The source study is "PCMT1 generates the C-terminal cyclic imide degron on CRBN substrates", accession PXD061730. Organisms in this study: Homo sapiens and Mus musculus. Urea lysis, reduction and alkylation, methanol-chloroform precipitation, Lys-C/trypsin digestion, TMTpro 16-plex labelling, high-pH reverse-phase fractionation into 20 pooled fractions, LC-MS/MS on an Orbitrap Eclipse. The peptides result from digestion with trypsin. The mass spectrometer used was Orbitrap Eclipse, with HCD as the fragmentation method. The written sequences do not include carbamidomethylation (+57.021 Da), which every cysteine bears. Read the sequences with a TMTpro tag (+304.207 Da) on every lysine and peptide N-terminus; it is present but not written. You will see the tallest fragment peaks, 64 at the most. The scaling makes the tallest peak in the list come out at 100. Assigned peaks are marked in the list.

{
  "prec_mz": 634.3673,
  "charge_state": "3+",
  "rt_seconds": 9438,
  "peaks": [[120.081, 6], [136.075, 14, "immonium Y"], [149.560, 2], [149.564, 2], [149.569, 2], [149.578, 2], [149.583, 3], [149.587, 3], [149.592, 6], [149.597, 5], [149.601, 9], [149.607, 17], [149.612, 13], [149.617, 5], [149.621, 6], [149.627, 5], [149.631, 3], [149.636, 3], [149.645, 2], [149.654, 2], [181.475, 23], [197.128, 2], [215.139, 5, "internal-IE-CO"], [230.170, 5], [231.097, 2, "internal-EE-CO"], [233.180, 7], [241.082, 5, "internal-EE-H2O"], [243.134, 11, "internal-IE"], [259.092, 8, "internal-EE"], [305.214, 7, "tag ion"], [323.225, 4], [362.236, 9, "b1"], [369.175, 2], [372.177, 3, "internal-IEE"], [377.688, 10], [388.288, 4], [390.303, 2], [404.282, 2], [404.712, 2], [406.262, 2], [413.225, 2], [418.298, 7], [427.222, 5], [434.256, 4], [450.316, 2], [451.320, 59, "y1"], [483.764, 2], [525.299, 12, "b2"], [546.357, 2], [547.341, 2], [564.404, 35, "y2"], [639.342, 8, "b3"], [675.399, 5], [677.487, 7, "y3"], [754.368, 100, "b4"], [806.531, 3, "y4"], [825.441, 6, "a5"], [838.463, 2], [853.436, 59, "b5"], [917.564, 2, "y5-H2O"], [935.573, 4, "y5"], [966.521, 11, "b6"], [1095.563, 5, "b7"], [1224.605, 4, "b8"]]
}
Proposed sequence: GYNDVIEELLK [99%]
Calculated mass: 1900.0803 Da; Error: -0.1 ppm; Intensity explained: 66%; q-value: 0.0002; Observed mass: 1900.080 Da; Residues the ladder does not order: none